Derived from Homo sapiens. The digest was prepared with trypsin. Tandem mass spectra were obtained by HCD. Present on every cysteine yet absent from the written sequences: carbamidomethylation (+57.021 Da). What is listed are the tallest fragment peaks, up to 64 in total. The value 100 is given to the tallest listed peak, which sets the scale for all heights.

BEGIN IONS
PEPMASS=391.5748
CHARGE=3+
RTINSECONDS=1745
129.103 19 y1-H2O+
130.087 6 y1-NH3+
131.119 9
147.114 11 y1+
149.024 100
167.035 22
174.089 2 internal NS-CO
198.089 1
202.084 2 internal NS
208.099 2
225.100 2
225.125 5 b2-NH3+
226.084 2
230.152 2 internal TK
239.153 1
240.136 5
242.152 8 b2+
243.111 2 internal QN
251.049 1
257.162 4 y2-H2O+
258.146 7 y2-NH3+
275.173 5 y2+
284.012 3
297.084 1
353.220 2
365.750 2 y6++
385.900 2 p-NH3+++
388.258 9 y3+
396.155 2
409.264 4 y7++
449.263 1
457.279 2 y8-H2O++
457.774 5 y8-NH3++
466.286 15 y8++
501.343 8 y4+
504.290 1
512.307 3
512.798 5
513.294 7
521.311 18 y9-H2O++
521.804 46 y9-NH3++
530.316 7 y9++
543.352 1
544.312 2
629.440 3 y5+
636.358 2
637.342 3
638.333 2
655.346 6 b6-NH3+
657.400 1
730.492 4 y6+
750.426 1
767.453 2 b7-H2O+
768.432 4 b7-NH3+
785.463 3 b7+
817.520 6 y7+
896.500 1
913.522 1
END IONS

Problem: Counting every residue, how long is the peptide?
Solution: It contains 10 residues.

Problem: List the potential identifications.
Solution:
1. LQNSTKILQK (prob. 99%)

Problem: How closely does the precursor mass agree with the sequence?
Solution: The m/z should be 391.5714 in theory, so the error is +8.6 ppm.

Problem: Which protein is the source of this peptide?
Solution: Alanyl-tRNA editing protein Aarsd1 (AARSD1, Q9BTE6), residues 278 to 287.

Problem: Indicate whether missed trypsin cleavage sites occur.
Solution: Yes; the enzyme missed 1, after K6.